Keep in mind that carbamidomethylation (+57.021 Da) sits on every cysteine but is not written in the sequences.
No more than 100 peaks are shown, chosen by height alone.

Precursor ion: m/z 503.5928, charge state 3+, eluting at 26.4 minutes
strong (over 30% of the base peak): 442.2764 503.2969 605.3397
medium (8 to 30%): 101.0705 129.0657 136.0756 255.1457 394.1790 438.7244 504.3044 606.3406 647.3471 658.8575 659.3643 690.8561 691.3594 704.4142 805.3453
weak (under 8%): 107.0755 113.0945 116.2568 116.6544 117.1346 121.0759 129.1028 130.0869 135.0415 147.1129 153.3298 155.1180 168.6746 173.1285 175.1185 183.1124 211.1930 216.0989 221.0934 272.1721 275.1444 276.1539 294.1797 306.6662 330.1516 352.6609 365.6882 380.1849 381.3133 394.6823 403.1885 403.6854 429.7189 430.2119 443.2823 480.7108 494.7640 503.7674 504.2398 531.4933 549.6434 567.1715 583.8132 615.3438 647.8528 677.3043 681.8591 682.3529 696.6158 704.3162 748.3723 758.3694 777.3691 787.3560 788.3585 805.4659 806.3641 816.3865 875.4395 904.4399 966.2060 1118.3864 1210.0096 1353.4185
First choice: GASQRGM(+15.99)TVYGLPR
Assignment confidence: 0.99
Formula: C63H105N21O20S; Bonds covered: 8 of 13; Protein match: Calponin-1 (CNN1, P51911); Organism: Homo sapiens; Order taken from the database: G1-A2, Q4-M7, G11-L12
Annotation:
  605.3397 y5
  442.2764 y4
  690.8561 y12^2
  101.0705 a2
  606.3406 y5 isotope
  136.0756 Y immonium
  658.8575 y12-CH4SO^2
  691.3594 y12^2 isotope
  129.0657 b2
  659.3643 y12-CH4SO^2 isotope
  255.1457 y2-NH3
  394.1790 b8-H2O^2
  647.3471 y11^2
  704.4142 y6
  787.3560 b8-H2O
  681.8591 y12-H2O^2
  904.4399 b9
  443.2823 y4 isotope
  272.1721 y2
  216.0989 b3
  805.4659 y7
  647.8528 y11^2 isotope
  704.3162 b7
  615.3438 y11-CH4SO^2
  788.3585 b8-H2O isotope
  175.1185 y1
  352.6609 b7^2
  403.1885 b8^2
  394.6823 b8-H2O^2 isotope
  221.0934 int(YG)

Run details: The sample was prepared from Homo sapiens. The proteins underwent trypsin digestion. Fragmentation by HCD.